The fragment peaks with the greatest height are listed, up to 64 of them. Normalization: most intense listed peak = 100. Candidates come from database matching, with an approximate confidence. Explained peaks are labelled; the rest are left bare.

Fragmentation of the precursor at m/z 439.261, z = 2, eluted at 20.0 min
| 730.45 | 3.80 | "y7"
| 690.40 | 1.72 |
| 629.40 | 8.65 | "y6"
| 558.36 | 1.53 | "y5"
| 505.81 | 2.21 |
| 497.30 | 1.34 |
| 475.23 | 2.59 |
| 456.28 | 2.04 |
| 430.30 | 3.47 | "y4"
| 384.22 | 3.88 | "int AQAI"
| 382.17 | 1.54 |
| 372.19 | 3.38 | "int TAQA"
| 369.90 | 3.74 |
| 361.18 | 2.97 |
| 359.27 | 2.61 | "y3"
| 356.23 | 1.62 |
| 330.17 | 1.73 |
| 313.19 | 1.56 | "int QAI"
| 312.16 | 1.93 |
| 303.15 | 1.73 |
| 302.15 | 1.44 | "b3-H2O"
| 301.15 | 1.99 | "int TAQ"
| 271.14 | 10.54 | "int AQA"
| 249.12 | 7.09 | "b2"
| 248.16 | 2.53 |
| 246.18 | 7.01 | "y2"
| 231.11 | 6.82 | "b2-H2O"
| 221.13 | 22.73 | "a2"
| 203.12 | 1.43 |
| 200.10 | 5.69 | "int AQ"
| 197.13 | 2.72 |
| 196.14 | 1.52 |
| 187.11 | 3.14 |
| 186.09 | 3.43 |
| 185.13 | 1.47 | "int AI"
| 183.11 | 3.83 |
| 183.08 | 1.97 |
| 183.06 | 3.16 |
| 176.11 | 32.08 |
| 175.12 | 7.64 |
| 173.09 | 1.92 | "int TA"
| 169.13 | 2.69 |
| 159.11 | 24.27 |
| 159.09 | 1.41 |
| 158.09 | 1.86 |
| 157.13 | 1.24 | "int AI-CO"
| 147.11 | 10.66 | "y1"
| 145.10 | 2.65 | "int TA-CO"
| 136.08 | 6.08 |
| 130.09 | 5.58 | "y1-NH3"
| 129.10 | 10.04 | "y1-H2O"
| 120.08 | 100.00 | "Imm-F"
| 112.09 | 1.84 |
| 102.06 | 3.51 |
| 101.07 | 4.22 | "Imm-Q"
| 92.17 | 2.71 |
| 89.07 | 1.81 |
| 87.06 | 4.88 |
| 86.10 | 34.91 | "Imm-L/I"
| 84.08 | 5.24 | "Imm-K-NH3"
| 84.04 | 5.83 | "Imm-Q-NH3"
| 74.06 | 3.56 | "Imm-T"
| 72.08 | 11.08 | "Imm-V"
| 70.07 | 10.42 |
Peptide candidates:
1. FTAQAIVK: very high
Mods: none; Formula: C41H68N10O11; Calculated mass: 876.5069 Da; Bonds covered: 7 of 7; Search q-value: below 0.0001; Order taken from the database: none

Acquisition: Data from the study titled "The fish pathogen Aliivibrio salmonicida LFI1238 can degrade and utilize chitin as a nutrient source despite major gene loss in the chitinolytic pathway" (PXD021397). organism=Aliivibrio salmonicida LFI1238. The sample: strain: LFI1238; medium: minimal medium with 1% beta-chitin as sole carbon source; time: mid-exponential phase. Digestion of the proteins employed trypsin. Instrument: Q Exactive (fragmentation by HCD).